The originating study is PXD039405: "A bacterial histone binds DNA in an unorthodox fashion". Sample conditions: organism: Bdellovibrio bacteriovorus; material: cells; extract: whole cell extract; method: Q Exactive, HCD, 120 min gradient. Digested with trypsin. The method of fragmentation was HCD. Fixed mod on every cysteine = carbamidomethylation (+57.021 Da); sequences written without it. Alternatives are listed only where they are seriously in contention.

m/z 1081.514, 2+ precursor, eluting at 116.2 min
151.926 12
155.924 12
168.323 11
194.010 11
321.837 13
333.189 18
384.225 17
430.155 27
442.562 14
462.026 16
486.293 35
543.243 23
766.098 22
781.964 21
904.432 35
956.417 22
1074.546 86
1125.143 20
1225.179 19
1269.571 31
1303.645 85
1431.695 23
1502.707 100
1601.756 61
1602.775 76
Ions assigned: y3 333.189 | y8 904.432 | y10 1074.546 | y13 1431.695 | y14 1502.707 | y15 1601.756 | b5-H2O 430.155 | b6-H2O 543.243 | b10-NH3 956.417
Proposed peptide: DSGTSIVAQNDGIVEEVDASR (probable)
Mods: none
Molecular formula: C87H144N26O38
Calculated monoisotopic mass: 2161.0135 Da
Matched intensity: 49%
Backbone bonds with an ion: 6 of 20
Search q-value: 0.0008
Source protein: DNA-directed RNA polymerase subunit beta (rpoB, Q6MJ09)
Residues: 734-754
Observed mass: 2161.013 Da